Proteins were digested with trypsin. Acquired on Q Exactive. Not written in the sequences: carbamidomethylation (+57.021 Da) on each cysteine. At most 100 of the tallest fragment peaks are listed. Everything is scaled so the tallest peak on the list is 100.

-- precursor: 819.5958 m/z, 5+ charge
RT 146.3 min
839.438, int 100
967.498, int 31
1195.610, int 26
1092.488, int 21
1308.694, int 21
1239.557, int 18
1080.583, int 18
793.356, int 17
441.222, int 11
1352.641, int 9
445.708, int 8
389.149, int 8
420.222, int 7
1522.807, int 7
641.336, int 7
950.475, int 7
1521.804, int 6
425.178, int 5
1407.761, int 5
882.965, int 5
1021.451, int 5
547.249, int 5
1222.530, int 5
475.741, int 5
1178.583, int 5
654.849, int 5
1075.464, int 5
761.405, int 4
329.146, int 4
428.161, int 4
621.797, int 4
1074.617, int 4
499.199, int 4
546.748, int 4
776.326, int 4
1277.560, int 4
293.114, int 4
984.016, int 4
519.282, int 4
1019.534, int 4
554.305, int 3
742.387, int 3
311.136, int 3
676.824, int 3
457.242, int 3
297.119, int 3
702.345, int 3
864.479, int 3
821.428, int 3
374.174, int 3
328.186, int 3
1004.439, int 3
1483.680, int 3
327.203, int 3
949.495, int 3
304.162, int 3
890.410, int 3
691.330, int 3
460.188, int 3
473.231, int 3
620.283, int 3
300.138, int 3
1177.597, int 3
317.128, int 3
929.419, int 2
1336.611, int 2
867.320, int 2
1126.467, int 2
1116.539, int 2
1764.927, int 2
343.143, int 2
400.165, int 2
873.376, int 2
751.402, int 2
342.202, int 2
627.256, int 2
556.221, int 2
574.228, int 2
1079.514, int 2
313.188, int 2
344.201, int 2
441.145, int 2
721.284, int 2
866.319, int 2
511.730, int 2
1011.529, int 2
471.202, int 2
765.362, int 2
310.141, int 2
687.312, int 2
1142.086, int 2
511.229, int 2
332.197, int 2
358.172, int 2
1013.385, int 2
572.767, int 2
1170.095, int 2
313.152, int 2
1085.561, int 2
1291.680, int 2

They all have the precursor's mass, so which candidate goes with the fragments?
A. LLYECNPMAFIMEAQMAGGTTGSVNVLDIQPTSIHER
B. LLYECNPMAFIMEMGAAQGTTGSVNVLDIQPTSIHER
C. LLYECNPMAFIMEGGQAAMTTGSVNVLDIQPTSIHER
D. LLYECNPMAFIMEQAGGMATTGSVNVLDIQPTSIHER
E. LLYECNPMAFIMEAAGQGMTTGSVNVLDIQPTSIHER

D, peptide LLYECNPMAFIMEQAGGMATTGSVNVLDIQPTSIHER.

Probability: 0.99
Fragment ions:
internal YE: 293.114
internal PMA: 300.138
y2+: 304.162
internal EQA-H2O: 311.136
internal VNV: 313.188
internal AGGM: 317.128
internal NVL: 327.203
internal VLD: 328.186
internal EQA: 329.146
internal AFI: 332.197
internal LDI: 342.202
internal NPM: 343.143
internal GSVN: 358.172
internal IME: 374.174
internal MEQ: 389.149
y7++: 420.222
y3+: 441.222
internal MEQA: 460.188
y8-NH3++: 475.741
b4+: 519.282
y4+: 554.305
y5+: 641.336
y11++: 654.849
internal PMAFIM: 691.330
y6+: 742.387
y13++: 761.405
a6+: 765.362
b6-NH3+: 776.326
b6+: 793.356
y7-H2O+: 821.428
y7+: 839.438
b7-NH3+: 873.376
y16++: 882.965
b7+: 890.410
y8-H2O+: 949.495
y8-NH3+: 950.475
y8+: 967.498
y18++: 984.016
y19++: 1019.534
b8+: 1021.451
b9-NH3+: 1075.464
y9+: 1080.583
b9+: 1092.488
y22++: 1142.086
y23++: 1177.597
y10-NH3+: 1178.583
y10+: 1195.610
b10-NH3+: 1222.530
b10+: 1239.557
y11+: 1308.694
b11+: 1352.641
y12+: 1407.761
b12+: 1483.680
y13+: 1521.804
y13+ isotope: 1522.807
y16+: 1764.927